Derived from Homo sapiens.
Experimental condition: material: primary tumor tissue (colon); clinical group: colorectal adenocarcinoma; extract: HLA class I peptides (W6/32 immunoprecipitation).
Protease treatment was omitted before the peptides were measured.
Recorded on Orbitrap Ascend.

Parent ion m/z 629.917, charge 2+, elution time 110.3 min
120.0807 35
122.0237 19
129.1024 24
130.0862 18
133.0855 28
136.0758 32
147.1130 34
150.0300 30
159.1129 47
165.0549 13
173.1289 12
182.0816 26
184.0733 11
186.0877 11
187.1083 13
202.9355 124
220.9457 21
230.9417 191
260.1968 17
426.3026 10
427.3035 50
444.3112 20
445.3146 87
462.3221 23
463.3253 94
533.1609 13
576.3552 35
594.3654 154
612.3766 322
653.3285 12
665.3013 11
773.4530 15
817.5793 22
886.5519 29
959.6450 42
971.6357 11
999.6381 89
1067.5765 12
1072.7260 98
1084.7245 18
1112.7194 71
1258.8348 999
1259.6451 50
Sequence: SVIGFRILLLK
Match probability: 99%
Modifications: none | Molecular formula: C61H107N15O13 | Monoisotopic mass: 1257.8173 Da | Bond coverage: 5 of 10 | Neutral mass: 1257.819 Da | Order not fixed by the main ion series: S1-V2, G4-L8
Peak assignments:
- y1 +K, 147.1130
- y2 +L, 260.1968
- y8, 959.6450
- y9 +I, 1072.7260
- b2 +SV, 187.1083
- b8, 886.5519
- b9 +L, 999.6381
- b10 +L, 1112.7194
- y1-H2O, 129.1024
- y1-NH3, 130.0862
- a2, 159.1129
- a9, 971.6357
- a10, 1084.7245
- precursor, 1258.8348
- F immonium, 120.0807